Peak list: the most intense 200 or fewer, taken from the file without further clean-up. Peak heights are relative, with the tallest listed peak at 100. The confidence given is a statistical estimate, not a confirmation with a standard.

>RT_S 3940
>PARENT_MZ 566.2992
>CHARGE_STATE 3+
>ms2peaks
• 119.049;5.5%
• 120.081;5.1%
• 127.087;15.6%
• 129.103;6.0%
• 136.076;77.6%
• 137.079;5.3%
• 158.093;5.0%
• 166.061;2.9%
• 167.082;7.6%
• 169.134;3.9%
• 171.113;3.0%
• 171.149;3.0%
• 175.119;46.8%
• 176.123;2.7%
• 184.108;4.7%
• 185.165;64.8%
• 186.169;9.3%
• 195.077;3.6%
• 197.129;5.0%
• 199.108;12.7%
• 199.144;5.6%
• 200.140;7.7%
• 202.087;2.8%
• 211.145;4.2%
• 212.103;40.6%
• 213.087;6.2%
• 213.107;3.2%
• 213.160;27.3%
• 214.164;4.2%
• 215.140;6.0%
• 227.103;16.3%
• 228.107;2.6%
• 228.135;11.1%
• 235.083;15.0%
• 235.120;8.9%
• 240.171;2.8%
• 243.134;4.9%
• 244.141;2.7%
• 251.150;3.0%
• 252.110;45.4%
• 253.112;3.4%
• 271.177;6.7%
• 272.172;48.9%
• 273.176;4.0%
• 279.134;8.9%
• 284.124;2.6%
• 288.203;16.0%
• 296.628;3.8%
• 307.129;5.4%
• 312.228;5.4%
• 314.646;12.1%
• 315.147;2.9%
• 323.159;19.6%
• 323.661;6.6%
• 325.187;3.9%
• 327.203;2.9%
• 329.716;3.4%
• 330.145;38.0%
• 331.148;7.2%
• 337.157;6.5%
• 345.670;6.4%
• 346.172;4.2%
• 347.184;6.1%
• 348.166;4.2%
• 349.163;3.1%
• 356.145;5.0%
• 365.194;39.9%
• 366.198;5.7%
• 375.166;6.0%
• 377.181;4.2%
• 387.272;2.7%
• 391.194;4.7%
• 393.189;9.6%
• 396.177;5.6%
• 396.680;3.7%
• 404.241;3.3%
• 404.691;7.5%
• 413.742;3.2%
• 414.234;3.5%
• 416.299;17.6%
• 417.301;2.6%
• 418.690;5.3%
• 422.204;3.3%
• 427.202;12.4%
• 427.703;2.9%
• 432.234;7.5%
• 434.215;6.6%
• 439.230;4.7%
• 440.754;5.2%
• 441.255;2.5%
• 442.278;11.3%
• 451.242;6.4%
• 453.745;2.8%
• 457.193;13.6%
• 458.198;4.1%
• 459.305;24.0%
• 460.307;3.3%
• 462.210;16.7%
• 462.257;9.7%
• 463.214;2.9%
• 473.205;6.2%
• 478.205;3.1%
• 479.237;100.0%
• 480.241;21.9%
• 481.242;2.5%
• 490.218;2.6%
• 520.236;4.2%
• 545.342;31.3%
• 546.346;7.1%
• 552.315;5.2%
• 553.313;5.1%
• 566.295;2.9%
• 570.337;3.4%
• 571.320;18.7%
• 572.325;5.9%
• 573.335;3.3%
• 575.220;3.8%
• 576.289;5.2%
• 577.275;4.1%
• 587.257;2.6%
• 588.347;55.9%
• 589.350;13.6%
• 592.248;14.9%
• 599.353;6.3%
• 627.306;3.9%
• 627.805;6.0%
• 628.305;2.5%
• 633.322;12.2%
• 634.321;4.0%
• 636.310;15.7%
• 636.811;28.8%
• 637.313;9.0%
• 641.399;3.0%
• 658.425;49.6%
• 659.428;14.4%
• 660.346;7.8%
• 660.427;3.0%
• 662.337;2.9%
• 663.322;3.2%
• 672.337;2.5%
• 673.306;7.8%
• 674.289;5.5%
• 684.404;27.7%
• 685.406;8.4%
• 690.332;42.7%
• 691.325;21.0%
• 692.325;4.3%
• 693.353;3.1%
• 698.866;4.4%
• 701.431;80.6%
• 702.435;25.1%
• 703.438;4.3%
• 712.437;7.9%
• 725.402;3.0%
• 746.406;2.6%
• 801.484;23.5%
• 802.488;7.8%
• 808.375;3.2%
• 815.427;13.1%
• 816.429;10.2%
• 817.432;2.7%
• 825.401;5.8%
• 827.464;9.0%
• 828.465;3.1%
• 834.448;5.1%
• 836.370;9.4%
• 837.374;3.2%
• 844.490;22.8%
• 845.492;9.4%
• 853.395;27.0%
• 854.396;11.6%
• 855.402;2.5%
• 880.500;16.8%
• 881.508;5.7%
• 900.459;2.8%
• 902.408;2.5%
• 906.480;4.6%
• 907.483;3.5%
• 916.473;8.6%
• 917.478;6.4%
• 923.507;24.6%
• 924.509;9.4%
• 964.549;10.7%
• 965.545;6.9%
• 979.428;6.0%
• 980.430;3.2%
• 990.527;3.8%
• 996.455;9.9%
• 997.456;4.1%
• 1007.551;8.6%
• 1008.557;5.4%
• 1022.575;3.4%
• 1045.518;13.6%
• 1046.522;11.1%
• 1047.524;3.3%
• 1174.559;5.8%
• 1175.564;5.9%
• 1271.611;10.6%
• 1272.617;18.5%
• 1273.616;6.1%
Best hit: NHLNPNYE(+57.02)LEKLR (probable)
PTMs: carbamidomethylation on E8; Mass error: +3.8 ppm; Bonds covered: 11 of 12; Measured neutral mass: 1695.876 Da; Residues whose order the peaks leave open: N1-H2
Marked peaks:
  136.076 immonium Y
  137.079 immonium Y isotope
  158.093 y1-NH3
  175.119 y1
  176.123 y1 isotope
  200.140 y3-NH3++
  235.083 b2-NH3
  252.110 b2
  253.112 b2 isotope
  271.177 y2-NH3
  288.203 y2
  325.187 LNP internal
  329.716 y5++
  337.157 b6-NH3++
  345.670 b6++
  346.172 b6++ isotope
  347.184 b3-H2O
  348.166 b3-NH3
  365.194 b3
  366.198 b3 isotope
  375.166 PNY internal
  413.742 y6-H2O++
  414.234 y6-NH3++
  416.299 y3
  417.301 y3 isotope
  418.690 b7-NH3++
  427.202 b7++
  427.703 b7++ isotope
  439.230 LNPN internal
  451.242 a4
  462.210 b4-NH3
  463.214 b4-NH3 isotope
  479.237 b4
  480.241 b4 isotope
  481.242 b4 2nd isotope
  520.236 b8++
  545.342 y4
  546.346 y4 isotope
  566.295 precursor+++
  576.289 b5
  641.399 y5-NH3
  658.425 y5
  659.428 y5 isotope
  660.427 y5 2nd isotope
  662.337 a6
  673.306 b6-NH3
  690.332 b6
  825.401 a7
  827.464 y6-NH3
  828.465 y6-NH3 isotope
  836.370 b7-NH3
  837.374 b7-NH3 isotope
  844.490 y6
  845.492 y6 isotope
  853.395 b7
  854.396 b7 isotope
  855.402 b7 2nd isotope
  990.527 y7-NH3
  1007.551 y7
  1008.557 y7 isotope

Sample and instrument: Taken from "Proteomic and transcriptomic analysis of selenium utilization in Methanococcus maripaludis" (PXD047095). Organism(s): Methanococcus maripaludis. Sample conditions: strain: JJ (DSM 2067); genome: CP026606; material: cells; medium: McSe medium. The proteins had been digested by trypsin. The instrument in this experiment was Q Exactive; ions were fragmented by HCD.